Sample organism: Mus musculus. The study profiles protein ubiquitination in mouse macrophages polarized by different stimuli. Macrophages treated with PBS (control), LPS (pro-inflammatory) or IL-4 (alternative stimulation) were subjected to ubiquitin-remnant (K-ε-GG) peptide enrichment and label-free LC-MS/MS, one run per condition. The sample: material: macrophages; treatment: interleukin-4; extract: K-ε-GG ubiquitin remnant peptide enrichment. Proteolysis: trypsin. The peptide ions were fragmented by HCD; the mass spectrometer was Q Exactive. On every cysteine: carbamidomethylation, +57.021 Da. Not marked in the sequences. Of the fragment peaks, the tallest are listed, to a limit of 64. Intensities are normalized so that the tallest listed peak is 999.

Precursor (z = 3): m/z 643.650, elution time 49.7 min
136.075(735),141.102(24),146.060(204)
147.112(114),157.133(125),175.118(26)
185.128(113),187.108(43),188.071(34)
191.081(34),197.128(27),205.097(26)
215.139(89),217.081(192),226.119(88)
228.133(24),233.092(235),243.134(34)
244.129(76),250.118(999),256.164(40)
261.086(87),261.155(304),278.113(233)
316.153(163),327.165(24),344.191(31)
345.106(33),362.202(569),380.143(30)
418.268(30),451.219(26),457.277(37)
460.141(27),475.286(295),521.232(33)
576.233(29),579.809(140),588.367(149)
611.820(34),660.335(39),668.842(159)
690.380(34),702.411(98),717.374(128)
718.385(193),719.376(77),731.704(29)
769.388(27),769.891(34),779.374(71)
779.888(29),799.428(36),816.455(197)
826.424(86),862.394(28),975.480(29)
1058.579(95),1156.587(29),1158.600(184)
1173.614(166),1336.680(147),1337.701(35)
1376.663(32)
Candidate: NYTDVYDK(gg)NNLLTNK
Assignment confidence: 99%
Mods: a diglycine remnant of ubiquitin on K8
Elemental formula: C83H129N23O30
Matched intensity: 70%
Bond coverage: 12 of 14
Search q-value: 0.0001
Protein match: Guanine deaminase (Gda, Q9R111)
Location: 260-274
Protein's organism: Mus musculus
Explained peaks: immonium Y (136.08), y1 (147.11), internal LT-H2O (197.13), internal LT (215.14), internal TD (217.08), internal NL (228.13), y2-NH3 (244.13), a2 (250.12), b2-NH3 (261.09), y2 (261.16), b2 (278.11), y3-H2O (344.19), y3 (362.20), internal YTD (380.14), y4-H2O (457.28), y4 (475.29), internal YDK(gg) (521.23), b5-NH3 (576.23), y5 (588.37), y10-NH3^2 (660.34), y10^2 (668.84), y6 (702.41), y11^2 (718.39), y7-NH3 (799.43), y7 (816.46), y13^2 (826.42), y8 (1058.58), y9-NH3 (1156.59), y9 (1173.61), y10 (1336.68)